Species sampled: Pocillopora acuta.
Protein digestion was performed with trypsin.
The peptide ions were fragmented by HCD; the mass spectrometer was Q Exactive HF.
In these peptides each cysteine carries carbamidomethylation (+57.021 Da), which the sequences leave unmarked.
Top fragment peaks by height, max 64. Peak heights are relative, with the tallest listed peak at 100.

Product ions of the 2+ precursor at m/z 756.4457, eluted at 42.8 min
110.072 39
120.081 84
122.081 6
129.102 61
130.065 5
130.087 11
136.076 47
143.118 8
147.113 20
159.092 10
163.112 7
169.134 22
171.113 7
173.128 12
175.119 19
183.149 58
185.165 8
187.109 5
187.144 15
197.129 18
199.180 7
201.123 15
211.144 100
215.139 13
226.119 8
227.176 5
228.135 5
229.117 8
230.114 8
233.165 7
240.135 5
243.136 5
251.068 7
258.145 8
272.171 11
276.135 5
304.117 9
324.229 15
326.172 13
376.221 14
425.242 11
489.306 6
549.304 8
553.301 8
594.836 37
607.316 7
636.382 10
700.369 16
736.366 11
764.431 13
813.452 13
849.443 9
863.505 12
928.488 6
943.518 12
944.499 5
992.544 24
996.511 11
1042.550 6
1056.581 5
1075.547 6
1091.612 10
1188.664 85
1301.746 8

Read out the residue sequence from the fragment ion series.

With a charge of 2+, the precursor at m/z 756.4457 amounts to 1510.877 Da as a neutral molecule.

From the C-terminus, the y series, with water plus one proton (19.018) as its origin:
y1 147.113: +128.095 = K
y3 376.221: +229.108 = a gap, perhaps Q + T
y4 489.306: +113.085 = L/I
y5 636.382: +147.076 = F
y6 764.431: +128.049 = Q
y7 863.505: +99.074 = V
y8 992.544: +129.039 = E
y9 1091.612: +99.068 = V
y10 1188.664: +97.052 = P
y11 1301.746: +113.082 = L/I
Delta mass, final y ion to intact peptide (MH+): 210.14 = a gap, perhaps L/I + P

b ladder, read from the N-terminal end, beginning with a proton (1.007):
b2 211.144: +210.137 = a gap, perhaps L/I + P
b3 324.229: +113.085 = L/I

So far the sequence reads {210.137}LPVEVQFL{229.108}K, with masses in place of the unread parts. Mass does not tell L from I, so L stands for either.

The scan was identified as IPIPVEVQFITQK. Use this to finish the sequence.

210.137 Da is IP, whose residues add up to 210.137.
229.108 Da is TQ, whose residues add up to 229.106.
Whole peptide: calculated 1510.876 Da, measured 1510.877.

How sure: high, 99%
Fragment ions:
120.081	imm. F
129.102	y(1)-H2O
130.087	y(1)-NH3
147.113	y(1)
169.134	PV-CO internal
183.149	a(2)
187.144	IT-CO internal
197.129	PV internal
201.123	VE-CO internal
211.144	b(2)
215.139	IT internal
228.135	VQ internal
229.117	VE internal
230.114	TQ internal
258.145	y(2)-NH3
276.135	QF internal
324.229	b(3)
326.172	PVE internal
376.221	y(3)
425.242	PVEV internal
489.306	y(4)
553.301	PVEVQ internal
594.836	y(10) 2+
636.382	y(5)
700.369	PVEVQF internal
764.431	y(6)
863.505	y(7)
992.544	y(8)
1091.612	y(9)
1188.664	y(10)
1301.746	y(11)